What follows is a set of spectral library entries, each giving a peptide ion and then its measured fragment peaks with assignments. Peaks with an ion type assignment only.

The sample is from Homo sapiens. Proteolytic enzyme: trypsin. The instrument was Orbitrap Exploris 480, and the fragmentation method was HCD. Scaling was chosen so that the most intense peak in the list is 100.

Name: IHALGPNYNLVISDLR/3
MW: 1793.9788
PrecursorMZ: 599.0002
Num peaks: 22
136.076 69 imm Y
171.113 8 int. LG
175.119 11 y(1)
201.124 9 int. IS
251.150 22 b(2)
278.114 24 int. NY
288.203 43 y(2)
322.187 15 b(3)
435.271 12 b(4)
482.237 17 b(9)-NH3^2
490.262 28 y(4)
490.752 18 b(9)^2
492.293 9 b(5)
547.293 17 b(10)^2
603.346 100 y(5)
702.415 63 y(6)
703.383 19 b(7)
815.498 19 y(7)
866.453 11 b(8)
929.544 11 y(8)
980.495 29 b(9)
1093.580 12 b(10)
Match confidence: very strong